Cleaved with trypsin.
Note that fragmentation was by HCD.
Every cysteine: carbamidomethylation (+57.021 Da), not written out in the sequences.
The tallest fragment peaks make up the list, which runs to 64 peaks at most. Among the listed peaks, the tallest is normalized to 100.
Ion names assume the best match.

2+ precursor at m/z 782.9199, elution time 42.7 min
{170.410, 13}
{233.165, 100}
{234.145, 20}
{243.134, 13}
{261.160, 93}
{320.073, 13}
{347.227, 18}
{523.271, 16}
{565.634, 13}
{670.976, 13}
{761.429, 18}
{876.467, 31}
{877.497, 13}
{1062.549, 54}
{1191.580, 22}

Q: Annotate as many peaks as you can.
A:
233.165 → a(2)
261.160 → b(2)
1062.549 → y(9)
876.467 → y(8)
1191.580 → y(10)
234.145 → y(2)
347.227 → y(3)
761.429 → y(7)
523.271 → y(9)-NH3²⁺
243.134 → int(LE)

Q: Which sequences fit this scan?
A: LFLEWDDLSVISK (confident, 99%)

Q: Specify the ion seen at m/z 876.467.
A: Assignment for m/z 876.467: y(8), i.e. the last 8 residues (DDLSVISK), charge 1+.

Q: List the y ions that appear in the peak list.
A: y2, y3, y7, y8, y9 and y10.

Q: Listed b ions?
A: b2.